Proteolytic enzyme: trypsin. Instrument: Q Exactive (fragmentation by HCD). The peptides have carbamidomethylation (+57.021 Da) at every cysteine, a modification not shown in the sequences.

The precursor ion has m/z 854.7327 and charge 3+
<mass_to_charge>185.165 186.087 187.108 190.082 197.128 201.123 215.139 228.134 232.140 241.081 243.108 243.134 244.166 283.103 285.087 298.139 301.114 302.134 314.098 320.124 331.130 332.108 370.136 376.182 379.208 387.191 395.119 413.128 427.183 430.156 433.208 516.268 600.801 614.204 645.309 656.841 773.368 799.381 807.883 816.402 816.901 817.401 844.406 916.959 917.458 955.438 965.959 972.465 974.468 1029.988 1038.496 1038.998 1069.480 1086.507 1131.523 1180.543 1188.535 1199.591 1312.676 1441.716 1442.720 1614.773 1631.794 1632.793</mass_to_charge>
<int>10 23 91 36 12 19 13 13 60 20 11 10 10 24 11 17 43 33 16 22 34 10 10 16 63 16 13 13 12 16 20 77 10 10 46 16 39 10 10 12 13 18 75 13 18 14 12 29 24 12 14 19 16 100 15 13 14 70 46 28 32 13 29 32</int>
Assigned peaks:
m/z 232.140: y2+
m/z 379.208: y3+
m/z 516.268: y4+
m/z 645.309: y5+
m/z 773.368: y6+
m/z 387.191: y6++
m/z 844.406: y7+
m/z 972.465: y8+
m/z 1086.507: y9+
m/z 1199.591: y10+
m/z 1312.676: y11+
m/z 656.841: y11++
m/z 1441.716: y12+
m/z 1631.794: y13+
m/z 816.402: y13++
m/z 1038.496: y17++
m/z 1188.535: y20++
m/z 187.108: b2+
m/z 302.134: b3+
m/z 955.438: y8-NH3+
m/z 1069.480: y9-NH3+
m/z 1614.773: y13-NH3+
m/z 807.883: y13-NH3++
m/z 1029.988: y17-NH3++
m/z 186.087: internal GQ
m/z 201.123: internal SI
m/z 215.139: internal EL-CO
m/z 228.134: internal LN
m/z 243.108: internal NQ
m/z 243.134: internal EL
m/z 301.114: internal DGQ
m/z 314.098: internal EDS-H2O
m/z 320.124: internal W[Trp->Kynurenin]E
m/z 332.108: internal EDS
m/z 430.156: internal DGQE
m/z 433.208: internal IW[Trp->Kynurenin]E
m/z 816.901: y13++ isotope
m/z 817.401: y13++ 2nd isotope
m/z 1038.998: y17++ isotope
m/z 1442.720: y12+ isotope
m/z 1632.793: y13+ isotope
Ranked matches:
1. SVDGQEDSIW[Trp->Kynurenin]ELLNQAQEHFGR: 0.90
PTMs: oxidation to kynurenine on W10
Chemical formula: C109H164N32O40
Intensity explained: 78%
Precursor neutral mass: 2561.176 Da
Residues whose order the peaks leave open: S1-V2, G4-Q5, E6-I9, G21-R22